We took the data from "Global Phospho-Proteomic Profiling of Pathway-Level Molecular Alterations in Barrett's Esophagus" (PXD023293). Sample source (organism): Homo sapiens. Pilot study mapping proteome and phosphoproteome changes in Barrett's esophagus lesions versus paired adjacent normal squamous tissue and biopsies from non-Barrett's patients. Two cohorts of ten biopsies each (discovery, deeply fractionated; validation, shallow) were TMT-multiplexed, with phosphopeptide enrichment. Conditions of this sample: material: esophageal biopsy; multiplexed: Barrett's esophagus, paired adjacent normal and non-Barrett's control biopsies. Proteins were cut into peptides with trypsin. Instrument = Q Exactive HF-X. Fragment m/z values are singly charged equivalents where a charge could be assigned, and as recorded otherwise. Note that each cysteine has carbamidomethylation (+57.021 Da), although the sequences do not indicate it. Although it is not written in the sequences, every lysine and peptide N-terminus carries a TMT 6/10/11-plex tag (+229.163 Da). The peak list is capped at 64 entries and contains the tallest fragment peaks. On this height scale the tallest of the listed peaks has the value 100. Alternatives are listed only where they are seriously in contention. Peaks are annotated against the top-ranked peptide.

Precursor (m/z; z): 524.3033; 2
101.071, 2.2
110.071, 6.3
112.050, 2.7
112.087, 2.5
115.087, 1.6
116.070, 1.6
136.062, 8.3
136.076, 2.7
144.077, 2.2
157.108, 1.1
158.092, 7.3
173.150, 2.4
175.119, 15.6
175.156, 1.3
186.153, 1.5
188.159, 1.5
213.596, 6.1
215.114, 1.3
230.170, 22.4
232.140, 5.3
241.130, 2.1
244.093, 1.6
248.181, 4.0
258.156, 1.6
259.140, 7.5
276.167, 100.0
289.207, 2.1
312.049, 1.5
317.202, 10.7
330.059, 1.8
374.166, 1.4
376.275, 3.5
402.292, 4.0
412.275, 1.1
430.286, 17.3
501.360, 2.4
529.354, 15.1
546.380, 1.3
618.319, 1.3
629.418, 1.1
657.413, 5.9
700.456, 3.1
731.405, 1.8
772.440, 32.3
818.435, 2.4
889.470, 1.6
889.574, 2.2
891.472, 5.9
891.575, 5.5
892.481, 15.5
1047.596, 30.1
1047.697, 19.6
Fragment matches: 101.071 imm Q, 112.087 imm R-NH3, 157.108 y1-H2O, 158.092 y1-NH3, 175.119 y1, 230.170 intact tag, 244.093 internal QD, 258.156 y2-H2O, 259.140 y2-NH3, 276.167 y2, 289.207 a1, 317.202 b1, 374.166 y3-NH3, 402.292 a2, 412.275 b2-H2O, 430.286 b2, 501.360 a3, 529.354 b3, 618.319 y5, 629.418 a4, 657.413 b4, 731.405 y6, 772.440 b5, 1047.596 precursor
Assignment: SLVQDTR (prob. 98%)
Modifications: only the fixed ones | Theoretical neutral mass: 1046.5923 Da | Precursor mass error: -0.3 ppm | Bonds covered: 6 of 6 | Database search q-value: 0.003 | Protein: Adipocyte enhancer-binding protein 1 (AEBP1, Q8IUX7) | Residues: 655-661 | Taxon: Homo sapiens | Observed mass: 1046.592 Da | Order not fixed by the main ion series: none